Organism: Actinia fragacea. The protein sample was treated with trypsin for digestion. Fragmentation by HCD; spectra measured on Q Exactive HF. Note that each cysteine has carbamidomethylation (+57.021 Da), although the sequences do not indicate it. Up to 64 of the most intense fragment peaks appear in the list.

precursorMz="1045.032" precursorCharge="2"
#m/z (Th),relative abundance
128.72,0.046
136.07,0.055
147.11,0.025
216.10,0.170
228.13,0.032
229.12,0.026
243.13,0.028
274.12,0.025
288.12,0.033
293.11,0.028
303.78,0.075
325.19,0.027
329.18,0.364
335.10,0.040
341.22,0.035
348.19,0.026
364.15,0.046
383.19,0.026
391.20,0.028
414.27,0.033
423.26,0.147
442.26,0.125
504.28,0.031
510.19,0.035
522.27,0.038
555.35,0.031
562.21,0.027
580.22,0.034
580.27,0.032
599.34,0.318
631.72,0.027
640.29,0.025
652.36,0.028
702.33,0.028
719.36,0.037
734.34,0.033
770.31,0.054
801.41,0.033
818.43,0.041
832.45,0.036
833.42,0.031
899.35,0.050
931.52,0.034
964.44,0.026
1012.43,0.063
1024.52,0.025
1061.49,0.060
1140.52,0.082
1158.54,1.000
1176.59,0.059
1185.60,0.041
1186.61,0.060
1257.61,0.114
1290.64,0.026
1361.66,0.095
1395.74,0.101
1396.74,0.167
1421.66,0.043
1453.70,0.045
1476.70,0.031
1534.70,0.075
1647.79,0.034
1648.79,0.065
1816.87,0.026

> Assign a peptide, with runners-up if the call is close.
TNLIINYVPPNMSQDEIK
Est. probability: 0.99
Other contenders: none

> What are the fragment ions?
Imm-Y (136.07), y1 (147.11), b2 (216.10), NL internal (228.13), EI internal (243.13), b3 (329.18), NLI internal (341.22), INY internal (391.20), a4 (414.27), b4 (442.26), IINY internal (504.28), b5 (555.35), b6-NH3 (652.36), y6 (719.36), b7 (832.45), b8 (931.52), y8 (964.44), y9 (1061.49), y10-H2O (1140.52), y10 (1158.54), y11 (1257.61), y13 (1534.70), y14 (1647.79), y14 13C (1648.79)

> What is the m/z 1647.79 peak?
m/z 1647.79 is due to y14, that is, the last 14 residues (INYVPPNMSQDEIK), charge 1+.

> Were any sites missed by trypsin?
No, none.

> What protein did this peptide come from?
ELAV-like protein 1-B (LOC116299148, A0A6P8IDN6, Actinia tenebrosa), residues 36 to 53.

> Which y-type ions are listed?
y1, y6, y8, y9, y10, y11, y13 and y14.